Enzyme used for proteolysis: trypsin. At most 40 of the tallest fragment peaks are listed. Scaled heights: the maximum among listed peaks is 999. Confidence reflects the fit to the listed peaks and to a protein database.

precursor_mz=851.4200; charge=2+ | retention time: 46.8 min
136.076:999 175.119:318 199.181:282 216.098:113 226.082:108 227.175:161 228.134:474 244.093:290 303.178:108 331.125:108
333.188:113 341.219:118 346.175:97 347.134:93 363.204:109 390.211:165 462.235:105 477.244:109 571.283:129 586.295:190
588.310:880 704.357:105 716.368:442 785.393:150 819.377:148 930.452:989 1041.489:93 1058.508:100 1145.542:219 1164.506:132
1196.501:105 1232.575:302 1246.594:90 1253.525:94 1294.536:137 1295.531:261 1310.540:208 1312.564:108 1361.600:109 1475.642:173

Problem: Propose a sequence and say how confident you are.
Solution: ILNESSQPELEETGR
Reliability: almost certain, 99%
Close rivals: none

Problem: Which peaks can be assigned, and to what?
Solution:
930.452	y8
175.119	y1
1232.575	y11
199.181	a2
1145.542	y10
227.175	b2
341.219	b3
333.188	y3
331.125	int. NES
704.357	y6
462.235	y4
1058.508	y9
1041.489	y9-NH3

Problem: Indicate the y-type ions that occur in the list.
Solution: y1, y3, y4, y6, y8, y9, y10 and y11.